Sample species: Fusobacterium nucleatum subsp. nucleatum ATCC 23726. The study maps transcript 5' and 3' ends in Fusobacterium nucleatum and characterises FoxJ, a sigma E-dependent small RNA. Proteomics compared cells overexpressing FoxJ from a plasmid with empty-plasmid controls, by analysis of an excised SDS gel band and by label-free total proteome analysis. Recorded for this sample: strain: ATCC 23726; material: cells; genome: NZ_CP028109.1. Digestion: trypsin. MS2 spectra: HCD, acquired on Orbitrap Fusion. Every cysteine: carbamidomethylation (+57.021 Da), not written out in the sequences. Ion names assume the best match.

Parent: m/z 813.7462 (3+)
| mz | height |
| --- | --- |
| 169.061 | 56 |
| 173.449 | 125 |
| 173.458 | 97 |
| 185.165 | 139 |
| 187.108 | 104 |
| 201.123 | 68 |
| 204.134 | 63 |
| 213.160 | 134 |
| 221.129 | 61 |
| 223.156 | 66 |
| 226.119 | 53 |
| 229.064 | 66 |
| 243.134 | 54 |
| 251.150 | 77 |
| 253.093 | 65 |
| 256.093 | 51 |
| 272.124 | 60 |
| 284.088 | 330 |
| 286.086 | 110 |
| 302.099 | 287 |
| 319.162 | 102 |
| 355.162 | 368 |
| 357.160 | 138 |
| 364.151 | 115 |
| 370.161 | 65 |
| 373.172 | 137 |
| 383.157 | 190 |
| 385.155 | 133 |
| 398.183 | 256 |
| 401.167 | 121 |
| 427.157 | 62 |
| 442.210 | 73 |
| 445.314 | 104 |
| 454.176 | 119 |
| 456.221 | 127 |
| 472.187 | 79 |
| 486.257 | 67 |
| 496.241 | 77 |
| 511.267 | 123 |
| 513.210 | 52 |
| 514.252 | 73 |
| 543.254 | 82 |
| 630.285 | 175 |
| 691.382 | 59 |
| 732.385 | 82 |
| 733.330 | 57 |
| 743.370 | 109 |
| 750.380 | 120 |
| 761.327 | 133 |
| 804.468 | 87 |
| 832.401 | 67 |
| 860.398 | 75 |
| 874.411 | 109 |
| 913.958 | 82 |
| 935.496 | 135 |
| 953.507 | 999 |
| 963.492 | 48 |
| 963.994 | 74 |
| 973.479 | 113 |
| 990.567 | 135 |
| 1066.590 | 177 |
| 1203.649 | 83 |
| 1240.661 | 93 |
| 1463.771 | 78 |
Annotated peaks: 204.134 y2+, 319.162 y3+, 456.221 y4+, 543.254 y5+, 630.285 y6+, 743.370 y7+, 953.507 y9+, 1066.590 y10+, 1203.649 y11+, 1463.771 y13+, 732.385 y13++, 913.958 y16++, 963.492 y17++, 302.099 b3+, 401.167 b4+, 514.252 b5+, 187.108 y2-NH3+, 935.496 y9-H2O+, 169.061 b2-H2O+, 284.088 b3-H2O+, 383.157 b4-H2O+, 496.241 b5-H2O+, 373.172 a4+, 486.257 a5+, 185.165 internal VL-CO, 201.123 internal VT, 213.160 internal VL, 223.156 internal HI-CO, 251.150 internal HI, 253.093 internal HD, 272.124 internal GDV, 364.151 internal TFD, 398.183 internal PYH, 427.157 internal SSHD, 511.267 internal PYHI, 513.210 internal DPYH, 963.994 y17++ isotope
Proposed sequence: EGDVLVTFDPYHIPIISSHDGK
Probability: 99%
PTMs: none; Molecular formula: C111H167N27O35; Monoisotopic mass: 2438.2118 Da; Precursor error: +2.0 ppm; Share of listed intensity explained: 65%; Bond coverage: 14 of 21; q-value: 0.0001; Protein match: DNA-directed RNA polymerase subunit beta' (rpoC, Q8RHI7); Location: 964-985; Organism: Fusobacterium nucleatum